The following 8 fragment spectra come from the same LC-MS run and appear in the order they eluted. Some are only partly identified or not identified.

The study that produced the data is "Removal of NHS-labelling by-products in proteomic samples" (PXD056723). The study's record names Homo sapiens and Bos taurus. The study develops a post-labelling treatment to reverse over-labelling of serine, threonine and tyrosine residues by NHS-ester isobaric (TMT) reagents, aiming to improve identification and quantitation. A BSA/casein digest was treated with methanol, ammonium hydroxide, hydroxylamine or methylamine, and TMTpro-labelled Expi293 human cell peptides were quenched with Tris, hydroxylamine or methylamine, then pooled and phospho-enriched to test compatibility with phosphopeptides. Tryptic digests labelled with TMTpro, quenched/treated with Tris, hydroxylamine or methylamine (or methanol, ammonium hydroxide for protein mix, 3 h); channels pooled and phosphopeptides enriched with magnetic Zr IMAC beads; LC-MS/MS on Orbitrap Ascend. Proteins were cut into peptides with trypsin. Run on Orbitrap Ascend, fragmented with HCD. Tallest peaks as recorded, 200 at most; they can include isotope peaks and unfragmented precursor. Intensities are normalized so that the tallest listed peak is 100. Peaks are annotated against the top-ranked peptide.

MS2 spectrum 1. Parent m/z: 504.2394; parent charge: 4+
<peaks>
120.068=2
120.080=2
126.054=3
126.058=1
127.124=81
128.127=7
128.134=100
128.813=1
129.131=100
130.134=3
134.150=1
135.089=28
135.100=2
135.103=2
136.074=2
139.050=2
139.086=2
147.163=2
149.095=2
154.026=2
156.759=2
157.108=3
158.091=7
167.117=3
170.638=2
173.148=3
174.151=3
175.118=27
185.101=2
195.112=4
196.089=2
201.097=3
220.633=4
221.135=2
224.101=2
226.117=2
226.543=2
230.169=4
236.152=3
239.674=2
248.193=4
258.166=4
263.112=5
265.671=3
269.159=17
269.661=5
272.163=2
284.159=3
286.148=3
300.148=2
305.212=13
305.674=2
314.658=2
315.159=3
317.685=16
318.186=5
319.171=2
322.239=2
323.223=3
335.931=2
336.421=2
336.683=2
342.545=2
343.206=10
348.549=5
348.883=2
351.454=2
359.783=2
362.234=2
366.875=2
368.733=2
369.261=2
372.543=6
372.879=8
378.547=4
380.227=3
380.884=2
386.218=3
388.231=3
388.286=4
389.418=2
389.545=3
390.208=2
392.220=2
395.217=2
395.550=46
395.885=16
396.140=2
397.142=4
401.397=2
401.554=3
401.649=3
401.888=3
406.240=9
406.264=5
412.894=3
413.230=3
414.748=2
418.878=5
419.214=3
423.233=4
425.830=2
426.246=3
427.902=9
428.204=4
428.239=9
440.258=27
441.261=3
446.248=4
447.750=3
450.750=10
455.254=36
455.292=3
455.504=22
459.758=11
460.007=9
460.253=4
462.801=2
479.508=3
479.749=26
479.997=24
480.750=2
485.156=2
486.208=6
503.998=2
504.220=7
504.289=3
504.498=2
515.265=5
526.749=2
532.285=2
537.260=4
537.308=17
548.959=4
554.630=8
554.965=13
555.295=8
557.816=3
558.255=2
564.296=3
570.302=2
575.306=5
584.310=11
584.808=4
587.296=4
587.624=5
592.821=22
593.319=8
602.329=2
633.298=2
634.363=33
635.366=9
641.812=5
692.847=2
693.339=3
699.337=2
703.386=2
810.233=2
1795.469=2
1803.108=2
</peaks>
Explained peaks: 175.118 (y1+); 343.206 (y3+); 440.258 (y4+); 220.633 (y4++); 537.308 (y5+); 269.159 (y5++); 634.363 (y6+); 317.685 (y6++); 157.108 (y1-H2O+); 158.091 (y1-NH3+); 423.233 (y4-NH3+); 703.386 (y7-H3PO4+); 575.306 (b3-H3PO4+); 641.812 (b8-H3PO4++); 558.255 (a2+); 479.749 (parent-H3PO4++++); 460.253 (int. PPPPA); 305.212 (tag ion); 127.124 (reporter ion); 128.127 (reporter ion); 128.134 (reporter ion); 129.131 (reporter ion); 130.134 (reporter ion); 134.150 (reporter ion); 221.135 (y4++ isotope); 269.661 (y5++ isotope); 318.186 (y6++ isotope); 441.261 (y4+ isotope); 479.997 (parent-H3PO4++++ isotope); 635.366 (y6+ isotope)
Peptide call: (+304.21)-S(+79.97)NSLRRDS(+79.97)PPPPAR, 0.85; or (+304.21)-SNS(+79.97)LRRDS(+79.97)PPPPAR, 0.10
Positional isomers that this scan does not fully resolve.
Mods: a TMTpro tag on the N-terminus, phosphorylation on S1 and phosphorylation on S8
Precursor mass error: -11.6 ppm
Intensity explained: 49%
Observed mass: 2012.928 Da

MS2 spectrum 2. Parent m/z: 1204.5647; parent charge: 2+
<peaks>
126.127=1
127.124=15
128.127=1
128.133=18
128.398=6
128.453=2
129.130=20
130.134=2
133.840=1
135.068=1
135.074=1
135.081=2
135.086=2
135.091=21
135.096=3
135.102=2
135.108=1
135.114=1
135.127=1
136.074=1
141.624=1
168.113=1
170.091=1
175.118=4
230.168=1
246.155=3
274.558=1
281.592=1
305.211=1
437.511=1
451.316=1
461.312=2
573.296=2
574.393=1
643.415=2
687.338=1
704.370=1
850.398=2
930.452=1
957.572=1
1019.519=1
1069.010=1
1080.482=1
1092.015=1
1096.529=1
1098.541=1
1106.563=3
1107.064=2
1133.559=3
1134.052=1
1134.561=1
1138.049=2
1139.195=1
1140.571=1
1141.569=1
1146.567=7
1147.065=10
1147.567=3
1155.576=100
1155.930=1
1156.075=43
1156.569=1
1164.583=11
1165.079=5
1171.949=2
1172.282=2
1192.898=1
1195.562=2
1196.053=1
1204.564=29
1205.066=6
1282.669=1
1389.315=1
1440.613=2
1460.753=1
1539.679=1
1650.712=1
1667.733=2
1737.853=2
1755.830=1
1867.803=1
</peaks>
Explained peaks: 175.118 (y1+); 246.155 (y2+); 573.296 (y5+); 687.338 (y6+); 850.398 (y7+); 1080.482 (y9+); 1440.613 (y13+); 1539.679 (y14+); 1667.733 (y15+); 461.312 (b1+); 574.393 (b2+); 1650.712 (y15-NH3+); 643.415 (b3-H3PO4+); 957.572 (b6-H3PO4+); 1460.753 (b11-H3PO4+); 1737.853 (b13-H3PO4+); 1155.576 (parent-H3PO4++); 1195.562 (parent-H2O++); 1204.564 (parent++); 136.074 (immonium Y); 305.211 (tag ion); 126.127 (reporter ion); 127.124 (reporter ion); 128.127 (reporter ion); 128.133 (reporter ion); 129.130 (reporter ion); 130.134 (reporter ion); 1156.075 (parent-H3PO4++ isotope); 1156.569 (parent-H3PO4++ 2nd isotope); 1196.053 (parent-H2O++ isotope); 1205.066 (parent++ isotope)
Peptide call: (+304.21)-RIS(+79.97)QVSSGETEYNPTEAR, 0.90
Mods: a TMTpro tag on the N-terminus and phosphorylation on S3
Precursor mass error: -8.0 ppm
Intensity explained: 70%
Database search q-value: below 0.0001
Observed mass: 2407.115 Da

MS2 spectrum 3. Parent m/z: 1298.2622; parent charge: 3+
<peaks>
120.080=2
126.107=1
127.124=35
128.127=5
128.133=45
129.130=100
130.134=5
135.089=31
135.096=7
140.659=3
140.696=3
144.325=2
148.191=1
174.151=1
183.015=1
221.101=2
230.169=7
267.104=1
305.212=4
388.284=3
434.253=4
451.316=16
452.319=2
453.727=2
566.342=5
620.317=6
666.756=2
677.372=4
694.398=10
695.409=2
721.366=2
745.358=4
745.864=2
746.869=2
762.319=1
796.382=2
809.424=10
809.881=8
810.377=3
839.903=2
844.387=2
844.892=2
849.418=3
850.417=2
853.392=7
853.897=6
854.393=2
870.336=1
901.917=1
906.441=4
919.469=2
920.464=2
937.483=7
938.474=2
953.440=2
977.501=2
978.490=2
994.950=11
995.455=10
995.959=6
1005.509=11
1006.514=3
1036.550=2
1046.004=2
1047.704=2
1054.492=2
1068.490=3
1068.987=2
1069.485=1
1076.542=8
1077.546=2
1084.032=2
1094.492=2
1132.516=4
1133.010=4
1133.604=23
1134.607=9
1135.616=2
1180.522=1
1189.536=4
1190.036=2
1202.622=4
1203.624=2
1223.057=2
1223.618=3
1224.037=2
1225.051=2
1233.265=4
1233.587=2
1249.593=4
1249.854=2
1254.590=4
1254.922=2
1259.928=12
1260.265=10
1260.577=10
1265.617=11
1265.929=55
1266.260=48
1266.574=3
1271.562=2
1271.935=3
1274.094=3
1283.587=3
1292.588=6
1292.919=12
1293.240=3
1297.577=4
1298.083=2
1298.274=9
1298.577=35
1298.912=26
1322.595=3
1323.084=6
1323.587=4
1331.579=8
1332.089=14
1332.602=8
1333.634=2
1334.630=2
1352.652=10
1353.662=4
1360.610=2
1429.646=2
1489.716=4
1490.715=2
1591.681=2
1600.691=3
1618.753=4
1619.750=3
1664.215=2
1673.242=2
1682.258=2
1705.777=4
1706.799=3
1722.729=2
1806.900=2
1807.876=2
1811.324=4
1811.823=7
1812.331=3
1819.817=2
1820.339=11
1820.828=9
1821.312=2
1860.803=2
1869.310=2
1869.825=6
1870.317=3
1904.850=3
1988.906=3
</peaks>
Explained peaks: 451.316 (y1+); 566.342 (y2+); 694.398 (y3+); 809.424 (y4+); 937.483 (y5+); 1036.550 (y6+); 1133.604 (y7+); 1904.850 (y13+); 1094.492 (y16++); 434.253 (b1+); 620.317 (b3+); 721.366 (b4+); 849.418 (b5+); 906.441 (b6+); 1005.509 (b7+); 1076.542 (b8+); 1223.618 (b9+); 1352.652 (b10+); 1489.716 (b11+); 745.358 (b11++); 1618.753 (b12+); 809.881 (b12++); 1705.777 (b13+); 853.392 (b13++); 901.917 (b14++); 1988.906 (b16+); 994.950 (b16++); 1068.490 (b17++); 1132.516 (b18++); 1189.536 (b19++); 1664.215 (b27++); 677.372 (y3-NH3+); 919.469 (y5-H2O+); 920.464 (y5-NH3+); 1202.622 (y8-H3PO4+); 1283.587 (y8-NH3+); 1806.900 (y13-H3PO4+); 1334.630 (b10-H2O+); 844.387 (b13-H2O++); 1180.522 (b19-H2O++); 1224.037 (b20-H2O++); 1331.579 (b22-H3PO4++); 1429.646 (b24-H3PO4++); 1591.681 (b26-NH3++); 1292.588 (parent-NH3+++); 120.080 (immonium F); 305.212 (tag ion); 127.124 (reporter ion); 128.127 (reporter ion); 128.133 (reporter ion); 129.130 (reporter ion); 130.134 (reporter ion); 452.319 (y1+ isotope); 745.864 (b11++ isotope); 810.377 (b12++ isotope); 844.892 (b13-H2O++ isotope); 850.417 (b5+ isotope); 853.897 (b13++ isotope); 854.393 (b13++ 2nd isotope); 995.455 (b16++ isotope); 995.959 (b16++ 2nd isotope); 1006.514 (b7+ isotope); 1068.987 (b17++ isotope); 1069.485 (b17++ 2nd isotope); 1077.546 (b8+ isotope); 1133.010 (b18++ isotope); 1134.607 (y7+ isotope); 1135.616 (y7+ 2nd isotope); 1190.036 (b19++ isotope); 1203.624 (y8-H3PO4+ isotope); 1292.919 (parent-NH3+++ isotope); 1332.089 (b22-H3PO4++ isotope); 1332.602 (b22-H3PO4++ 2nd isotope); 1353.662 (b10+ isotope); 1490.715 (b11+ isotope); 1619.750 (b12+ isotope)
Peptide call: (+304.21)-EGETQGVAFEHESPADFQNSQS(+79.97)PVQDQDK(+304.21), 0.90; or (+304.21)-EGETQGVAFEHESPADFQNS(+79.97)QSPVQDQDK(+304.21), 0.10
Positional isomers that this scan does not fully resolve.
Mods: a TMTpro tag on the N-terminus, phosphorylation on S22 and a TMTpro tag on K29
Precursor mass error: -1.9 ppm
Intensity explained: 55%
Observed mass: 3891.765 Da

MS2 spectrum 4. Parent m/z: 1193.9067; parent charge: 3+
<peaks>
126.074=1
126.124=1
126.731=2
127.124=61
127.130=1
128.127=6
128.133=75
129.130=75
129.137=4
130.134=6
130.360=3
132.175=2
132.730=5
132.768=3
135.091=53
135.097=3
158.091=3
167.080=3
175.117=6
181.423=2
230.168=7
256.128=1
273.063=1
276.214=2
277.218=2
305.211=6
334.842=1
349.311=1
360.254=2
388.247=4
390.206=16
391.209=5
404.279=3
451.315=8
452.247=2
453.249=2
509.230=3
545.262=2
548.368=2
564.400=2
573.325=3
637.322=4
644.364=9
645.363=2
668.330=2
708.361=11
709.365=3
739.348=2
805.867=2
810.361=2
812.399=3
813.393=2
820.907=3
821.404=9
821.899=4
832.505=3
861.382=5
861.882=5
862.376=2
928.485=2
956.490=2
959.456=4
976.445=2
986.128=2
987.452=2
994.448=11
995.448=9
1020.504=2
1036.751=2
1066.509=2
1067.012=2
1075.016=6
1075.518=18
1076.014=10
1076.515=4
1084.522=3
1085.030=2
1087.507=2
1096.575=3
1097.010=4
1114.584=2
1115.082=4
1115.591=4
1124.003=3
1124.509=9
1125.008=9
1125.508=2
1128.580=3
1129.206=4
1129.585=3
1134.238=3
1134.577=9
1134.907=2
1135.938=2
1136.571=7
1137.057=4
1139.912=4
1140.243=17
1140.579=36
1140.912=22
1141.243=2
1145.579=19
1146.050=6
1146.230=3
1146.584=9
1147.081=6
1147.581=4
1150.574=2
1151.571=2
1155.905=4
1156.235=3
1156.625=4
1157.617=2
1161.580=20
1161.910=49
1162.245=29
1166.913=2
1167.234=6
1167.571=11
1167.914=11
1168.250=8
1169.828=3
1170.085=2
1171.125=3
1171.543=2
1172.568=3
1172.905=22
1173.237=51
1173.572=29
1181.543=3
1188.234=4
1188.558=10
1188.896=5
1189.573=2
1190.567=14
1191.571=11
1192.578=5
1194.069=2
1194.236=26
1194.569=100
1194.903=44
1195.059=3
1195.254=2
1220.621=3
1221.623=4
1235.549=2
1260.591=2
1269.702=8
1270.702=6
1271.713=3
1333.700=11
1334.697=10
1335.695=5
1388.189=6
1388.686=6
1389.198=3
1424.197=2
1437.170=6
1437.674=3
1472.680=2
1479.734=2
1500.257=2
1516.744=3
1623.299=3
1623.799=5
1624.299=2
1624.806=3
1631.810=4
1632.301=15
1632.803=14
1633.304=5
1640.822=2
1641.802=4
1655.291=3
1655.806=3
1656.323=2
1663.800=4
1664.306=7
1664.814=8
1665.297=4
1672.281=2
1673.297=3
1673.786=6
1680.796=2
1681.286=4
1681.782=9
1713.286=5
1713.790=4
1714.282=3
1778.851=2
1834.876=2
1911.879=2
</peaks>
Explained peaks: 175.117 (y1+); 390.206 (y3+); 810.361 (y7+); 994.448 (y9+); 1190.567 (y11+); 805.867 (y14++); 1124.003 (y20++); 452.247 (b1+); 637.322 (b3+); 708.361 (b4+); 1020.504 (b7+); 1220.621 (b9+); 1333.700 (b10+); 158.091 (y1-NH3+); 976.445 (y9-H2O+); 1075.518 (y10-H2O+); 1172.568 (y11-H2O+); 1640.822 (y15-H3PO4+); 820.907 (y15-H3PO4++); 861.382 (y15-NH3++); 1075.016 (y20-H3PO4++); 1171.543 (y21-H2O++); 573.325 (b3-CH4SO+); 644.364 (b4-CH4SO+); 1156.625 (b9-CH4SO+); 1269.702 (b10-CH4SO+); 1188.234 (parent-NH3+++); 256.128 (int. APS); 509.230 (int. PPAQD); 305.211 (tag ion); 126.124 (reporter ion); 127.124 (reporter ion); 127.130 (reporter ion); 128.127 (reporter ion); 128.133 (reporter ion); 129.130 (reporter ion); 129.137 (reporter ion); 130.134 (reporter ion); 391.209 (y3+ isotope); 645.363 (b4-CH4SO+ isotope); 709.365 (b4+ isotope); 861.882 (y15-NH3++ isotope); 862.376 (y15-NH3++ 2nd isotope); 995.448 (y9+ isotope); 1076.515 (y10-H2O+ isotope); 1191.571 (y11+ isotope); 1192.578 (y11+ 2nd isotope); 1221.623 (b9+ isotope); 1270.702 (b10-CH4SO+ isotope); 1271.713 (b10-CH4SO+ 2nd isotope); 1334.697 (b10+ isotope); 1335.695 (b10+ 2nd isotope)
Peptide call: (+304.21)-M(+15.99)GQAPSQSLLPPAQDQPRS(+79.97)PVPSAFSDQSR, 0.90
Mods: a TMTpro tag on the N-terminus, oxidation on M1 and phosphorylation on S19
Precursor mass error: -4.7 ppm
Intensity explained: 32%
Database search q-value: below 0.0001
Observed mass: 3578.698 Da

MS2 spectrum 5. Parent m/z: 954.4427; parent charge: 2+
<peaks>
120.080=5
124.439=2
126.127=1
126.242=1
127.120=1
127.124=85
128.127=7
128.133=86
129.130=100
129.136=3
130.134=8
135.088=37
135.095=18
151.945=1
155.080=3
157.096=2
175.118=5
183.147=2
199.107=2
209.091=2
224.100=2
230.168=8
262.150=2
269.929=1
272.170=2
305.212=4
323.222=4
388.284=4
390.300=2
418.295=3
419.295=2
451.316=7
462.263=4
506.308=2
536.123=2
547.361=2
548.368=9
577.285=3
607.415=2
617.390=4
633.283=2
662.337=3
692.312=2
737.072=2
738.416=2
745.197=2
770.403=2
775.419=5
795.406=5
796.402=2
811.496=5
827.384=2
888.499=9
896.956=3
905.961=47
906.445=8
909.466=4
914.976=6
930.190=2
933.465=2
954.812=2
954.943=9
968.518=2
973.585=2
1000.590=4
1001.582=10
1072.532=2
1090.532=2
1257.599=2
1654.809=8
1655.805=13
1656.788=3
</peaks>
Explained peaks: 175.118 (y1+); 262.150 (y2+); 462.263 (y4+); 577.285 (y5+); 692.312 (y6+); 418.295 (b1+); 390.300 (a1+); 120.080 (immonium F); 305.212 (tag ion); 126.127 (reporter ion); 127.120 (reporter ion); 127.124 (reporter ion); 128.127 (reporter ion); 128.133 (reporter ion); 129.130 (reporter ion); 129.136 (reporter ion); 130.134 (reporter ion); 419.295 (b1+ isotope)
Peptide call: (+304.21)-LQLS(+79.97)FQDDDSISR, 0.90
Mods: a TMTpro tag on the N-terminus and phosphorylation on S4
Precursor mass error: -15.2 ppm
Intensity explained: 53%
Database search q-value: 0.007
Observed mass: 1906.871 Da

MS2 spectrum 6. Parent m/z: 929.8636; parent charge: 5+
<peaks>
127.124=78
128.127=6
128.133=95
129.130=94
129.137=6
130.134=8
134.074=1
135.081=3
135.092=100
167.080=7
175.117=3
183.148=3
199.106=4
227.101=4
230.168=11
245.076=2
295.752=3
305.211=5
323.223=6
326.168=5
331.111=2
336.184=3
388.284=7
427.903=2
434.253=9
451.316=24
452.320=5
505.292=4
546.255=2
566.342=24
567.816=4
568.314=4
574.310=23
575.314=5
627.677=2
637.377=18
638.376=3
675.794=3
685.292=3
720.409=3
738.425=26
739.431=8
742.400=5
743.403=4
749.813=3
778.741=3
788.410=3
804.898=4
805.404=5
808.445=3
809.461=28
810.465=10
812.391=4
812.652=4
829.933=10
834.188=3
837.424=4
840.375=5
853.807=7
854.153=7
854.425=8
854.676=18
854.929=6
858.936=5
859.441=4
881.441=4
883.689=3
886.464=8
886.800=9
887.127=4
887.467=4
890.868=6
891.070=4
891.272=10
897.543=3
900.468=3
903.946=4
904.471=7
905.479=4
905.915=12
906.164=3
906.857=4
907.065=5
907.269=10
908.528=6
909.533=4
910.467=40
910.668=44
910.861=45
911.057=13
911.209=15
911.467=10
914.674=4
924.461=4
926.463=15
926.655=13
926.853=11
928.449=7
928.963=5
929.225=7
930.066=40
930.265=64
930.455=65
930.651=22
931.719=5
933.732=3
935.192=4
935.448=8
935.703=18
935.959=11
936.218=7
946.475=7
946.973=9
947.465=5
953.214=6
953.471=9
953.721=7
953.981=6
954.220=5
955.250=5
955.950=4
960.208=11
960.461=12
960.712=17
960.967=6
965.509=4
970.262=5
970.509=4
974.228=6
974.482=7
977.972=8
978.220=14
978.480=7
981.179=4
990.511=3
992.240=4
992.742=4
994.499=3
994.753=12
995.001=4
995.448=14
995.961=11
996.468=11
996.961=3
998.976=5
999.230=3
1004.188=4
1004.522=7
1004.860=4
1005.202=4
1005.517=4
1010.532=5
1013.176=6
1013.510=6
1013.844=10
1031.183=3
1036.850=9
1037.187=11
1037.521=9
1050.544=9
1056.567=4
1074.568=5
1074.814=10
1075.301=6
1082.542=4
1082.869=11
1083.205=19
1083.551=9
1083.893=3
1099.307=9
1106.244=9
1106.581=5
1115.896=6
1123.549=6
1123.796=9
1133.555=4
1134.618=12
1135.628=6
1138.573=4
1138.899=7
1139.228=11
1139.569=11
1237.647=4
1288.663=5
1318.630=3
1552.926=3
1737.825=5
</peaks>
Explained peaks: 451.316 (y1+); 566.342 (y2+); 637.377 (y3+); 738.425 (y4+); 809.461 (y5+); 908.528 (y6+); 1134.618 (y8+); 567.816 (y8++); 804.898 (y12++); 1737.825 (y13+); 434.253 (b1+); 505.292 (b2+); 840.375 (b5+); 995.448 (b16++); 1013.176 (b26+++); 1036.850 (b27+++); 1082.542 (b28+++); 720.409 (y4-H2O+); 574.310 (b3-H3PO4+); 742.400 (b5-H3PO4+); 946.475 (b16-H3PO4++); 926.463 (parent-NH3^5); 326.168 (int. DLP); 305.211 (tag ion); 127.124 (reporter ion); 128.127 (reporter ion); 128.133 (reporter ion); 129.130 (reporter ion); 129.137 (reporter ion); 130.134 (reporter ion); 452.320 (y1+ isotope); 568.314 (y8++ isotope); 575.314 (b3-H3PO4+ isotope); 638.376 (y3+ isotope); 739.431 (y4+ isotope); 743.403 (b5-H3PO4+ isotope); 805.404 (y12++ isotope); 810.465 (y5+ isotope); 909.533 (y6+ isotope); 946.973 (b16-H3PO4++ isotope); 1013.510 (b26+++ isotope); 1013.844 (b26+++ 2nd isotope); 1037.187 (b27+++ isotope); 1037.521 (b27+++ 2nd isotope); 1082.869 (b28+++ isotope); 1083.205 (b28+++ 2nd isotope); 1135.628 (y8+ isotope)
Peptide call: (+304.21)-EAS(+79.97)PAPLAQGEPGREDLPTRLPALGEAHVS(+79.97)PEVATADK(+304.21), 0.85; or (+304.21)-EAS(+79.97)PAPLAQGEPGREDLPT(+79.97)RLPALGEAHVSPEVATADK(+304.21), 0.05
Positional isomers that this scan does not fully resolve.
Mods: a TMTpro tag on the N-terminus, phosphorylation on S3, phosphorylation on S30 and a TMTpro tag on K38
Precursor mass error: -6.6 ppm
Intensity explained: 36%
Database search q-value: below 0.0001
Observed mass: 4644.282 Da

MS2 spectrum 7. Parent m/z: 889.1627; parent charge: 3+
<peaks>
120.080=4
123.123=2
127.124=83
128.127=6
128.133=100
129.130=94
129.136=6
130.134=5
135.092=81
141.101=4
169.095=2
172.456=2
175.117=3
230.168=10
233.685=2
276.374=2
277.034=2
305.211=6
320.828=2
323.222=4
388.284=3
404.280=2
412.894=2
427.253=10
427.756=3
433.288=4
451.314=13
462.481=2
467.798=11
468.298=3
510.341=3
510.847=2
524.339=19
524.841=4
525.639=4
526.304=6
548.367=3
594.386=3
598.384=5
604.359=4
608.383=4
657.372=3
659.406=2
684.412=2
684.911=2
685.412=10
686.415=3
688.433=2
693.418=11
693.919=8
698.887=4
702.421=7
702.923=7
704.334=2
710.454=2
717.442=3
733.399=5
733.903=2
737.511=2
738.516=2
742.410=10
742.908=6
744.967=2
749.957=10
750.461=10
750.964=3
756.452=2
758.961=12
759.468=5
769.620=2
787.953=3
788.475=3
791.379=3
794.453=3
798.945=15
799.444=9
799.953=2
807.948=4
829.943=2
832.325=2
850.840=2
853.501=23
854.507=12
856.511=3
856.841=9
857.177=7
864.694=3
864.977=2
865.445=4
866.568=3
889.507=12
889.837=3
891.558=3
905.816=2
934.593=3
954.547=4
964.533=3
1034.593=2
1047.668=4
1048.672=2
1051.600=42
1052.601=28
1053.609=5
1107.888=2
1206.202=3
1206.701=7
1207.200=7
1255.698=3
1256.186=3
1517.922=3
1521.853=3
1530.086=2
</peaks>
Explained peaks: 451.314 (y1+); 598.384 (y2+); 685.412 (y3+); 756.452 (y4+); 853.501 (y5+); 427.253 (y5++); 954.547 (y6+); 1051.600 (y7+); 526.304 (y7++); 737.511 (b1+); 433.288 (b2++); 657.372 (b6++); 807.948 (b9++); 934.593 (b3-H3PO4+); 467.798 (b3-H3PO4++); 1047.668 (b4-H3PO4+); 524.339 (b4-H3PO4++); 608.383 (b6-H3PO4++); 698.887 (b7-H2O++); 702.421 (b8-H3PO4++); 742.410 (b8-H2O++); 758.961 (b9-H3PO4++); 798.945 (b9-H2O++); 856.511 (parent-H3PO4+++); 141.101 (int. PA-CO); 169.095 (int. PA); 120.080 (immonium F); 305.211 (tag ion); 127.124 (reporter ion); 128.127 (reporter ion); 128.133 (reporter ion); 129.130 (reporter ion); 129.136 (reporter ion); 130.134 (reporter ion); 427.756 (y5++ isotope); 468.298 (b3-H3PO4++ isotope); 524.841 (b4-H3PO4++ isotope); 686.415 (y3+ isotope); 702.923 (b8-H3PO4++ isotope); 738.516 (b1+ isotope); 742.908 (b8-H2O++ isotope); 759.468 (b9-H3PO4++ isotope); 799.444 (b9-H2O++ isotope); 854.507 (y5+ isotope); 856.841 (parent-H3PO4+++ isotope); 857.177 (parent-H3PO4+++ 2nd isotope); 1048.672 (b4-H3PO4+ isotope); 1052.601 (y7+ isotope); 1053.609 (y7+ 2nd isotope)
Peptide call: (+304.21)-K(+304.21)QS(+79.97)LPATSIPTPASFK(+304.21), 0.99
Mods: a TMTpro tag on the N-terminus, a TMTpro tag on K1, phosphorylation on S3 and a TMTpro tag on K16
Precursor mass error: -15.4 ppm
Intensity explained: 68%
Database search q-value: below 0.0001
Observed mass: 2664.466 Da

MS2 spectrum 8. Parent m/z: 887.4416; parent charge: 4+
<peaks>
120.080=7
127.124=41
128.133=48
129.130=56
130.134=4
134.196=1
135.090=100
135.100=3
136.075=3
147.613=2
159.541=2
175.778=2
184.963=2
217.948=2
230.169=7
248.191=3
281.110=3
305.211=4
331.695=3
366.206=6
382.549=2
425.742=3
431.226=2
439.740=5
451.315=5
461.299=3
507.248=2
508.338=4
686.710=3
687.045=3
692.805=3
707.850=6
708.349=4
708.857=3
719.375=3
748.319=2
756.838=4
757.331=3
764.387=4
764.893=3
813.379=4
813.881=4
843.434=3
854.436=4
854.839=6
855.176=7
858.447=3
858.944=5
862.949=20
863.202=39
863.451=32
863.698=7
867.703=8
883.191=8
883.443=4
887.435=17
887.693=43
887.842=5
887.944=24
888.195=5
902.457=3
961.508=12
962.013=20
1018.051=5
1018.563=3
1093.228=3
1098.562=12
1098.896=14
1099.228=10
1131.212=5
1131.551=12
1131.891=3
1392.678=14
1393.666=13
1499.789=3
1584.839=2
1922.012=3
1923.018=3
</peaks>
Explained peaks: 843.434 (y7+); 1392.678 (y12+); 1922.012 (y14+); 961.508 (y14++); 1018.051 (y15++); 331.695 (b3++); 692.805 (b9++); 756.838 (b10++); 813.379 (b11++); 366.206 (b4-H3PO4++); 439.740 (b5-H3PO4++); 707.850 (b10-H3PO4++); 748.319 (b10-NH3++); 764.387 (b11-H3PO4++); 862.949 (parent-H3PO4++++); 883.191 (parent-NH3++++); 120.080 (immonium F); 136.075 (immonium Y); 305.211 (tag ion); 127.124 (reporter ion); 128.133 (reporter ion); 129.130 (reporter ion); 130.134 (reporter ion); 708.349 (b10-H3PO4++ isotope); 708.857 (b10-H3PO4++ 2nd isotope); 764.893 (b11-H3PO4++ isotope); 813.881 (b11++ isotope); 863.202 (parent-H3PO4++++ isotope); 863.451 (parent-H3PO4++++ 2nd isotope); 863.698 (parent-H3PO4++++ 3rd isotope); 883.443 (parent-NH3++++ isotope); 962.013 (y14++ isotope); 1923.018 (y14+ isotope)
Peptide call: (+304.21)-SRNS(+79.97)FSSYAQLPK(+304.21)PTSTYSLSSFFR, 0.75; or (+304.21)-S(+79.97)RNSFSSYAQLPK(+304.21)PTSTYSLSSFFR, 0.15
Positional isomers that this scan does not fully resolve.
Observed mass: 3545.737 Da